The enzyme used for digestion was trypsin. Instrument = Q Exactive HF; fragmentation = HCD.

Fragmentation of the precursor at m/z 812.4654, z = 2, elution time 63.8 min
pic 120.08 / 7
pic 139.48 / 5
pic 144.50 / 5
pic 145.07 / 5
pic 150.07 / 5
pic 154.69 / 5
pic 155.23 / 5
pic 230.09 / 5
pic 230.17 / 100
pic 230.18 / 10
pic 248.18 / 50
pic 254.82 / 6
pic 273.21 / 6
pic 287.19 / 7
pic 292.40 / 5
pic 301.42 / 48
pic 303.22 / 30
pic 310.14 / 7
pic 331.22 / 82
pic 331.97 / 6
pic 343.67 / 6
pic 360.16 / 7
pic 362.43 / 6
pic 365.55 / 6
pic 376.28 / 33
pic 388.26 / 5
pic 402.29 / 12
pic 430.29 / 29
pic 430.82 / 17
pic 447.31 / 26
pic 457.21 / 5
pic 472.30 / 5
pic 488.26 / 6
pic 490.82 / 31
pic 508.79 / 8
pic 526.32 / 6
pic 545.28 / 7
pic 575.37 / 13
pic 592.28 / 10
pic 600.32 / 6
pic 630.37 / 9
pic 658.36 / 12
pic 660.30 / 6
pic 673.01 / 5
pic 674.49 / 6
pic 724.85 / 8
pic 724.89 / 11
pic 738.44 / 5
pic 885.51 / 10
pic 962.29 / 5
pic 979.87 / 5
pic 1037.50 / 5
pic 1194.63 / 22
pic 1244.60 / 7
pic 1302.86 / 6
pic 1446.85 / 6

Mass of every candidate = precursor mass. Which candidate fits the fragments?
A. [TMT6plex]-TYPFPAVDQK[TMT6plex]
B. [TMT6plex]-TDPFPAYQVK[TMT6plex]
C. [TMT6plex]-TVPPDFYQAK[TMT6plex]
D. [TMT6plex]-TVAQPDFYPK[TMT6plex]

Candidate C. b and y ion matches: 2 for A, 2 for B, 8 for C and 4 for D.

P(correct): 99%
What each peak is:
mz,ion
120.08,imm. F
230.17,tag ion
303.22,a(1)
310.14,internal-PPD
331.22,b(1)
360.16,internal-PDF
376.28,y(1)
402.29,a(2)
430.29,b(2)
447.31,y(2)
457.21,internal-PPDF
575.37,y(3)
738.44,y(4)
885.51,y(5)
1194.63,y(8)